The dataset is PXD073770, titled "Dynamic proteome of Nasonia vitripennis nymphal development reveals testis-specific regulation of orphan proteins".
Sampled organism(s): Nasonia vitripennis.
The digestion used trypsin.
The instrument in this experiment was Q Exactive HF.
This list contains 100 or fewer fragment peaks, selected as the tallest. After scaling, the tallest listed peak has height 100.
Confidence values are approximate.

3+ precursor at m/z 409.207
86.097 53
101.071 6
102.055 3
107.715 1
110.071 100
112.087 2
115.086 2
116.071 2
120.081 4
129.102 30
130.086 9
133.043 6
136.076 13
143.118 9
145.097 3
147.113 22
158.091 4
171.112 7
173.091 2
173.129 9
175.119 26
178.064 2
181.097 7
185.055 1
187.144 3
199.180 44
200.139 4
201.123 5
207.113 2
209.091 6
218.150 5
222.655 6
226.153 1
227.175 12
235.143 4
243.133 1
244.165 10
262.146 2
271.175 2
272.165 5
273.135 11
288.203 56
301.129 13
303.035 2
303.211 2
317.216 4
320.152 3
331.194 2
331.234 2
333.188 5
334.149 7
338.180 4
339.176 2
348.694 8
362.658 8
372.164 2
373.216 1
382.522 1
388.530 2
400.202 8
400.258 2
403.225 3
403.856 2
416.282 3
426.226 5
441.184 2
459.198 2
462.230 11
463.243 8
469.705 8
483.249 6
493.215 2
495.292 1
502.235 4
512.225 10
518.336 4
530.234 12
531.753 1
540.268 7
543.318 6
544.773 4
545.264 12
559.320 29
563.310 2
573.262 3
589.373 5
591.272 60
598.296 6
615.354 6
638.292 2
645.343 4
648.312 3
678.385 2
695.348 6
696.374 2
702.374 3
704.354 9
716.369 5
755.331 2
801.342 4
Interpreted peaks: 86.097 [L/I immonium], 110.071 [H immonium], 112.087 [R-NH3 immonium], 136.076 [Y immonium], 158.091 [y1-NH3+], 175.119 [y1+], 271.175 [y2-NH3+], 273.135 [a2+], 288.203 [y2+], 301.129 [b2+], 334.149 [b6++], 348.694 [y6++], 362.658 [b7++], 372.164 [b3+], 403.225 [y3+], 441.184 [b4-H2O+], 459.198 [b4+], 463.243 [y9++], 469.705 [b9++], 502.235 [a5+], 512.225 [b5-H2O+], 530.234 [b5+], 544.773 [y10++], 559.320 [y5+], 696.374 [y6+]
Proposed peptide: HYASAHGVDLR
Confidence: very high
Molecular formula: C53H80N18O16
Calculated monoisotopic mass: 1224.6000 Da
Intensity explained: 46%
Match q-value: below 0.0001